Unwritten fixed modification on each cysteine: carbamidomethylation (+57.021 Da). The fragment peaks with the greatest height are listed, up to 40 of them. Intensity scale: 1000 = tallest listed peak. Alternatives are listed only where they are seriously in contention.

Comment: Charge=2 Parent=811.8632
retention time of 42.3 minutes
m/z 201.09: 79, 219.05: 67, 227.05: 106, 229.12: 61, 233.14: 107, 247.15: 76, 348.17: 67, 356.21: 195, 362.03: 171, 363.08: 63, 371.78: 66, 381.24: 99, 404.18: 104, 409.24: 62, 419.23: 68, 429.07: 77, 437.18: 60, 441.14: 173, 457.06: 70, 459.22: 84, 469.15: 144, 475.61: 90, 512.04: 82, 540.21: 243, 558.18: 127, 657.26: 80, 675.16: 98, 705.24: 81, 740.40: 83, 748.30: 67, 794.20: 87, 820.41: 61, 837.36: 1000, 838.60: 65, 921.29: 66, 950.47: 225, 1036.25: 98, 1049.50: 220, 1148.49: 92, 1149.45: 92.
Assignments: [(1148.49, "y10"), (247.15, "b2"), (362.03, "b3"), (229.12, "b2-H2O"), (457.06, "b4-H2O"), (219.05, "a2"), (675.16, "a6")]
Best hit: DMDILDESGNVCVR
Reliability: 60%
Also possible: other, 40%
Precursor neutral mass: 1621.712 Da

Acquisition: In terms of species, the sample is from Bacillus subtilis subsp. subtilis NCIB 3610 = ATCC 6051 = DSM 10. Sample conditions: strain: NCIB 3610; material: pellicle biofilm cells; time: 28 h. Peptides were generated by digestion with trypsin. How were the ions fragmented? By HCD. Fragment m/z values are accurate only to about 0.5.